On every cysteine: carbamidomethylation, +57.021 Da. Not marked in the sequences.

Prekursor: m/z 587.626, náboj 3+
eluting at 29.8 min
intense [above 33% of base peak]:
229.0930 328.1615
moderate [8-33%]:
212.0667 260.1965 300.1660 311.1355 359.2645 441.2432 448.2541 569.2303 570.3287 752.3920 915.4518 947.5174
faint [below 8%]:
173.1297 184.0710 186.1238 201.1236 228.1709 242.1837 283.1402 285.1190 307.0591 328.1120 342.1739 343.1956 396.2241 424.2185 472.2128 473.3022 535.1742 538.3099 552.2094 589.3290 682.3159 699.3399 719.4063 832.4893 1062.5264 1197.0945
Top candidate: DKNNNIFYYNNLTK (confidence 0.90)
Share of listed intensity explained: 13%
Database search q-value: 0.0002
Observed mass: 1759.856 Da
Order taken from the database: D1-N4, N5-I6, N10-K14
Ion assignments: 589.33 = y5, 752.39 = y6, 915.45 = y7, 1062.53 = y8, 472.21 = b4, 699.34 = b6, 569.23 = b5-NH3, 285.12 = b5-NH3^2, 682.32 = b6-NH3
Looks chimeric with: VKDISLAPFGK, charge 2, m/z 587.85; its peaks: 228.17 = b2, 343.20 = b3, 448.25 = y4, 719.41 = y7, 832.49 = y8, 947.52 = y9

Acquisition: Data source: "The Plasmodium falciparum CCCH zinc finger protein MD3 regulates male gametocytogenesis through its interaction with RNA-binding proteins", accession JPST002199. Experimental condition: organism: Plasmodium falciparum. Proteins were digested with trypsin. Fragmentation was carried out by HCD.